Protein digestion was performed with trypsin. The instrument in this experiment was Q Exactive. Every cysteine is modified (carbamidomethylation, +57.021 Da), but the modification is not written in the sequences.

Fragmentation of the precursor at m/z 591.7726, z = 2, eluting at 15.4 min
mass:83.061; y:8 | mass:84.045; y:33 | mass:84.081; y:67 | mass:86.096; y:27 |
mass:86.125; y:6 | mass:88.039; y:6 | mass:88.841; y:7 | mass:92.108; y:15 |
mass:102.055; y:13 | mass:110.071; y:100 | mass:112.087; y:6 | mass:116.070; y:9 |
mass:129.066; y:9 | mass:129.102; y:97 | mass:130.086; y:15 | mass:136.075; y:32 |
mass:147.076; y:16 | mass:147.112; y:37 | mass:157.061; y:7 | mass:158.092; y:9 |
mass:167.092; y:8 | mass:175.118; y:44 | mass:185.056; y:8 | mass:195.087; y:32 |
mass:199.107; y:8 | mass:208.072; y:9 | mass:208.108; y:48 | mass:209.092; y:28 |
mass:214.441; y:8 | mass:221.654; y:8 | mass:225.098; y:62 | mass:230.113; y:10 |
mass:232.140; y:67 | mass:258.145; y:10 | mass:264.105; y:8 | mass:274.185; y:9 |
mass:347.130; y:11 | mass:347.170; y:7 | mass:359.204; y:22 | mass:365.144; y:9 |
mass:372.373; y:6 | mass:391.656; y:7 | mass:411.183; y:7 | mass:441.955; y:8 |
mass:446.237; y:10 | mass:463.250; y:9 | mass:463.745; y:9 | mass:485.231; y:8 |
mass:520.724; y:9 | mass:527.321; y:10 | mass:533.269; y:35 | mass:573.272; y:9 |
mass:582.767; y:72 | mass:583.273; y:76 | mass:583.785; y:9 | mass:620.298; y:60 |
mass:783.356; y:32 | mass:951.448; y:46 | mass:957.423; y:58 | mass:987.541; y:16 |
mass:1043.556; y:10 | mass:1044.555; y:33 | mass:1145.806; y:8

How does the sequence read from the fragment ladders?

Precursor m/z = 591.7726, charge = 2+, neutral mass = 1181.531 Da.

y ladder as read from the C-terminus, with water plus a proton (19.018) as the base:
y1 175.118: +156.100 = R
y3 359.204: +184.086 = tentatively P + S, order unknown
y4 446.237: +87.033 = S
y5 533.269: +87.032 = S
y6 620.298: +87.029 = S
y7 783.356: +163.058 = Y
y9 957.423: +174.067 = a mass that would fit S + S
The gap from the last y ion to the whole peptide (MH+) is 225.11, which corresponds to tentatively P + Q, order unknown

Putting the steps together: {225.11}{174.067}YSSS{184.086}R. This is not a full sequence.

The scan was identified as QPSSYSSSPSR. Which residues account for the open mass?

QP accounts for the 225.11 gap (calc. 225.111).
SS accounts for the 174.067 gap (calc. 174.064).
PS accounts for the 184.086 gap (calc. 184.085).
Its calculated mass is 1181.531 Da, and the precursor gives 1181.531.

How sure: high, 99%
Peak labels:
84.045 imm(Q-NH3)
112.087 imm(R-NH3)
136.075 imm(Y)
158.092 y1-NH3
175.118 y1
208.108 b2-H2O
209.092 b2-NH3
359.204 y3
446.237 y4
533.269 y5
582.767 prec-H2O++
583.273 prec-H2O++ isotope
620.298 y6
783.356 y7
957.423 y9